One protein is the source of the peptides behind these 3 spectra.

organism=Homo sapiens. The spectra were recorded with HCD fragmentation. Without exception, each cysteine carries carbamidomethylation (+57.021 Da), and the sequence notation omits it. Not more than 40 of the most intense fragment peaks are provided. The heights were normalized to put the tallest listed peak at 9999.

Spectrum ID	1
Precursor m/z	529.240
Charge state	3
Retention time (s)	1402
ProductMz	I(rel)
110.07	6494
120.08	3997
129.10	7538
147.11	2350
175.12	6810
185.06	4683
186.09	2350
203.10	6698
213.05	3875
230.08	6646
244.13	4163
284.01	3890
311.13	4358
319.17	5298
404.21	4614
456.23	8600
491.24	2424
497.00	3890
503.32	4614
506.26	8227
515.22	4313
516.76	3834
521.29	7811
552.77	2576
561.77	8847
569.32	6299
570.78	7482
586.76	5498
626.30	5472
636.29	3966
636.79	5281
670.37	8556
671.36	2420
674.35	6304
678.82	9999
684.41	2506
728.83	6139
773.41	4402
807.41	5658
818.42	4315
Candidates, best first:
1) DNSEEGFHTIHSGR, secure
What each peak is: [(175.12, "y1"), (319.17, "y3"), (456.23, "y4"), (569.32, "y5"), (670.37, "y6"), (807.41, "y7"), (404.21, "y7^2"), (506.26, "y9^2"), (570.78, "y10^2"), (678.82, "y12^2"), (230.08, "b2"), (561.77, "y10-18^2"), (626.30, "y11-18^2"), (213.05, "b2-17"), (110.07, "immonium H"), (120.08, "immonium F")]

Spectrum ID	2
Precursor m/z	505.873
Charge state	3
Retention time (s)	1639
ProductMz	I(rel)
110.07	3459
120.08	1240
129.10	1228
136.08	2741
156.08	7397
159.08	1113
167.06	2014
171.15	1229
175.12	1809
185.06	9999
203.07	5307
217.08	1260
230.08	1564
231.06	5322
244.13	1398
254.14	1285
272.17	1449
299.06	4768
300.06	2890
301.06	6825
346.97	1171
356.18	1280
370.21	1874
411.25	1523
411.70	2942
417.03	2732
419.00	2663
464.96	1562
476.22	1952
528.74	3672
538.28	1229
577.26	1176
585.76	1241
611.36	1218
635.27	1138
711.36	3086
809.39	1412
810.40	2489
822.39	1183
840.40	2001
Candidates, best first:
1) DDDNSEEGFHTIH, secure
What each peak is: [(156.08, "y1"), (370.21, "y3"), (254.14, "y4^2"), (711.36, "y6"), (356.18, "y6^2"), (840.40, "y7"), (528.74, "y9^2"), (585.76, "y10^2"), (231.06, "b2"), (822.39, "y7-18"), (411.70, "y7-18^2"), (476.22, "y8-18^2"), (577.26, "y10-17^2"), (203.07, "a2"), (217.08, "int. SE"), (230.08, "int. DN"), (110.07, "immonium H"), (120.08, "immonium F")]

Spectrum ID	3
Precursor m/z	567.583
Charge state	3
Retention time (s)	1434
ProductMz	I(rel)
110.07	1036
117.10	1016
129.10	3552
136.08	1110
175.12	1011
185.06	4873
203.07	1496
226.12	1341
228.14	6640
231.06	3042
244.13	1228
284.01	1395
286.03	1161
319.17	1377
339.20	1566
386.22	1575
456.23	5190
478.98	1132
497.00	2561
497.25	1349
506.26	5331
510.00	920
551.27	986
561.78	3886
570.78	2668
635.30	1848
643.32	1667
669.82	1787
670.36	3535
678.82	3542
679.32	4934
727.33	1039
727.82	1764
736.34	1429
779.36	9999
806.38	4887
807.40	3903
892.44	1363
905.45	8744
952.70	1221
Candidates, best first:
1) DDNSEEGFHTIHSGR, secure
What each peak is: [(175.12, "y1"), (319.17, "y3"), (456.23, "y4"), (670.36, "y6"), (506.26, "y9^2"), (570.78, "y10^2"), (635.30, "y11^2"), (678.82, "y12^2"), (231.06, "b2"), (497.25, "y9-18^2"), (561.78, "y10-18^2"), (669.82, "y12-18^2"), (727.33, "y13-17^2"), (203.07, "a2"), (110.07, "immonium H"), (679.32, "y12^2 iso1"), (727.82, "y13-17^2 iso1")]

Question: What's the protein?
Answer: Arrestin domain-containing protein 3 (ARRDC3, Q96B67).

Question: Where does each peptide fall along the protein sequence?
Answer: DDDNSEEGFHTIH (94-106), DDNSEEGFHTIHSGR (95-109), DNSEEGFHTIHSGR (96-109).

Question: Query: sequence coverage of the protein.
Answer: Of the 414 residues in the protein, the peptides cover 16, or 4%.